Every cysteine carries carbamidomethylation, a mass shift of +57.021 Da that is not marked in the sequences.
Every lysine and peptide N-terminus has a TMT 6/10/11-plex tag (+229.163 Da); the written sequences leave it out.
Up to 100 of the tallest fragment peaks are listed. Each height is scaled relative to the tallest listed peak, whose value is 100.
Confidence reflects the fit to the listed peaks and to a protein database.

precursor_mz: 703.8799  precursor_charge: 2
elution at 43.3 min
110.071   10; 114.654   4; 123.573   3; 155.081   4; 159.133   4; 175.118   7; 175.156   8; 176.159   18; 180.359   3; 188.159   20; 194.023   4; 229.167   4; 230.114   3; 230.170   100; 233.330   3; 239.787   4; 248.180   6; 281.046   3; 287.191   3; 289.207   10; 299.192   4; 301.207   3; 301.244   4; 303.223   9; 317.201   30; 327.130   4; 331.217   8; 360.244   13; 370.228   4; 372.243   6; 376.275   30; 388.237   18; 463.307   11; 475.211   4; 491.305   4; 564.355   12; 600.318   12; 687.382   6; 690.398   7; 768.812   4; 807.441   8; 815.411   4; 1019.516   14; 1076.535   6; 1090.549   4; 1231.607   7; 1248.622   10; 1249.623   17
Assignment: SAPDNETSK (secure)
Error: -0.2 ppm
Explained intensity: 56%
Bond coverage: 6 of 8
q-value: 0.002
Protein: Centrosome and spindle pole-associated protein 1 (CSPP1, Q1MSJ5)
Explained peaks: 230.170 tag ion, 289.207 a(1), 317.201 b(1), 327.130 PDN internal, 360.244 a(2), 370.228 b(2)-H2O, 376.275 y(1), 388.237 b(2), 463.307 y(2), 564.355 y(3), 600.318 b(4), 807.441 y(5), 1019.516 y(7), 1090.549 y(8)

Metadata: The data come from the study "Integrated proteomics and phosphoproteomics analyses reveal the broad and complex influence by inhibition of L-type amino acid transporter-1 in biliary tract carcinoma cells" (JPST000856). Sampled organism(s): Homo sapiens. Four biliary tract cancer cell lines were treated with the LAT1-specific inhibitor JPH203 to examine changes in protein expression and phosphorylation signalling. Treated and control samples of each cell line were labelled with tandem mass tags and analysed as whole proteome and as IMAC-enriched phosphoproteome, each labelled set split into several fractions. Sample details: strain: KKU-213; material: biliary tract cancer cells; extract: whole proteome. The protein sample was treated with trypsin for digestion. Data were collected on Q Exactive.